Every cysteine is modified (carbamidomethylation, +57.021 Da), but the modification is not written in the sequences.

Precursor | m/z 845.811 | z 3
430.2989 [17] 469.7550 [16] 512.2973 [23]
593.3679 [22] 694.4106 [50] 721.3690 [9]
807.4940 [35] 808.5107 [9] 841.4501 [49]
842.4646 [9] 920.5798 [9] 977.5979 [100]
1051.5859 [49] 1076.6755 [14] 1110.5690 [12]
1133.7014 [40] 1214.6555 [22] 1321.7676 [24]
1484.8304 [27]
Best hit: GLSDVVRNPIYSTGVGLLTYGLLK - high, 99%
PTMs: none
Theoretical neutral mass: 2534.4108 Da
Intensity explained: 83%
Backbone bonds with an ion: 11 of 23
Measured neutral mass: 2534.411 Da
Order taken from the database: G1-N8, S12-G14, G21-K24
Annotated peaks: 430.2989 y4, 593.3679 y5 +Y, 694.4106 y6 +T, 807.4940 y7 +L, 920.5798 y8 +L, 977.5979 y9 +G, 1076.6755 y10 +V, 1321.7676 y13 +STG, 1484.8304 y14 +Y, 841.4501 b8, 469.7550 b9++ +P, 1051.5859 b10 +I, 1214.6555 b11 +Y, 721.3690 b14-H2O++

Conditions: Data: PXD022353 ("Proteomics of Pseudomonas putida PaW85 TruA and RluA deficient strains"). Sample source (organism): Pseudomonas putida KT2440. Proteins were digested with trypsin. Mass spectrometer used: LTQ Orbitrap XL.